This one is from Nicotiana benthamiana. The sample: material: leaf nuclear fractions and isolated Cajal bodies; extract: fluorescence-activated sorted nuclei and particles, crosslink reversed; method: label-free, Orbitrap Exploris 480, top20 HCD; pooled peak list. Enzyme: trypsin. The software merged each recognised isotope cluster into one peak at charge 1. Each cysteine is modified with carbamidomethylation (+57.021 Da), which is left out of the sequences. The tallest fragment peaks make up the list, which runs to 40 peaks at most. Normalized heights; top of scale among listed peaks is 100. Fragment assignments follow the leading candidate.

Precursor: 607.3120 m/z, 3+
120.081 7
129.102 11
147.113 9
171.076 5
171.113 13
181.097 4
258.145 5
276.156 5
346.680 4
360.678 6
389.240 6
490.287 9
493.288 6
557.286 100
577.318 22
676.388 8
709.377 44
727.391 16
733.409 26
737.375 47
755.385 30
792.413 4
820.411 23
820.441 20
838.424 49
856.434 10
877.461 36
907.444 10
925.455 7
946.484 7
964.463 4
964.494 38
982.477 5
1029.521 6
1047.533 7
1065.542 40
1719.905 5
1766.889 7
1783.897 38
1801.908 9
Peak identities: 147.113: y1, 276.156: y2, 389.240: y3, 490.287: y4, 577.318: y5, 676.388: y6, 733.409: y7, 820.441: y8, 877.461: y9, 964.494: y10, 1065.542: y11, 557.286: b4, 755.385: b6, 856.434: b7, 129.102: y1-H2O, 258.145: y2-H2O, 946.484: y10-H2O, 1047.533: y11-H2O, 737.375: b6-H2O, 838.424: b7-H2O, 925.455: b8-H2O, 982.477: b9-H2O, 727.391: a6
Likeliest peptide: [+42.0106]-MRINPTTSGSGVSTLEK
P(correct): 99%
Modifications: acetylation on the N-terminus; Monoisotopic mass: 1818.9146 Da; Mass error: -0.2 ppm; Bonds covered: 12 of 16; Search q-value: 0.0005; Measured neutral mass: 1818.914 Da; Order not shown by the fragments: M1-N4, P5-T6